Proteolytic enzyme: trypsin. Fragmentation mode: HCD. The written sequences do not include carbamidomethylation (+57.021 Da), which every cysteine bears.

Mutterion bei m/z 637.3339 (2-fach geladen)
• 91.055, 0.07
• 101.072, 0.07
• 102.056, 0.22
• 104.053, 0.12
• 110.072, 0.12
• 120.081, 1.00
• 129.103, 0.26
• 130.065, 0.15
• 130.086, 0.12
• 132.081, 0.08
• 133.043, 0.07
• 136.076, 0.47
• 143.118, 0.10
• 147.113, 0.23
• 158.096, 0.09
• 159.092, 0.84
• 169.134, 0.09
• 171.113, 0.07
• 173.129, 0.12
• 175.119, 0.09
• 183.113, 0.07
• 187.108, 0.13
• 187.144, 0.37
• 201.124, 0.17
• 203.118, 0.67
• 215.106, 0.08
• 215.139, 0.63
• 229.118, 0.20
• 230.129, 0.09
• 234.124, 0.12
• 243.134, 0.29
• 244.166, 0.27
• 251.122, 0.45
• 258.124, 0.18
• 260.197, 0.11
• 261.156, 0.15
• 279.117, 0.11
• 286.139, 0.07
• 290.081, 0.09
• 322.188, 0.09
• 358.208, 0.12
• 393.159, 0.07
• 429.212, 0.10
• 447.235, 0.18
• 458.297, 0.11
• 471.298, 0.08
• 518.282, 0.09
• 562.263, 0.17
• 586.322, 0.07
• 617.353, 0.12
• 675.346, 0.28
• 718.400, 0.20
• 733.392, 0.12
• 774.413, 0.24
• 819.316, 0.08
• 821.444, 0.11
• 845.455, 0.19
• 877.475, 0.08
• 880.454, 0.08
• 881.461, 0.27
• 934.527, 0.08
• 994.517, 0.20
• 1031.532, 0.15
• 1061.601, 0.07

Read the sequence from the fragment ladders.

At charge 2+, a precursor m/z of 637.3339 gives a neutral mass of 1272.653 Da.

From a start of water plus a proton (19.018), the y ions read from the C-terminal end:
y1 147.113: +128.095 = K
y2 261.156: +114.043 = N
y3 447.235: +186.079 = W
y4 562.263: +115.028 = D
y5 675.346: +113.083 = L/I
y6 774.413: +99.067 = V
y7 845.455: +71.042 = A
y8 1031.532: +186.077 = W
Whole peptide (MH+) minus the last y ion: 242.13 = perhaps E + L/I, or K + N (order unknown)

b ions: N-terminus first, starting mass one proton (1.007):
b2 243.134: +242.127 = perhaps E + L/I, or K + N (order unknown)
b3 429.212: +186.078 = W

Combined: [gap 242.127]WAVLDWNK. These steps give only the mass of each gap. L stands for leucine or isoleucine, which have the same mass.

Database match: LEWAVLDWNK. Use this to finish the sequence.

LE weighs 242.127, for the gap of 242.127.
Total: 1272.650 Da calculated, 1272.653 Da from the precursor.

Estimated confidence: 0.99
Peaks accounted for:
159.092: imm. W
215.139: a(2)
243.134: b(2)
675.346: y(5)
129.103: y(1)-H2O
774.413: y(6)
147.113: y(1)
102.056: imm. E
845.455: y(7)
447.235: y(3)
562.263: y(4)
261.156: y(2)
1031.532: y(8)
130.086: y(1)-NH3
429.212: b(3)
Probably mixed in: TLEGECEVLYTVEEIK, charge 3, m/z 637.98; its peaks: y(2) 260.197, y(4) 518.282, y(5) 617.353, y(6) 718.400, b(7) 819.316, y(7) 881.461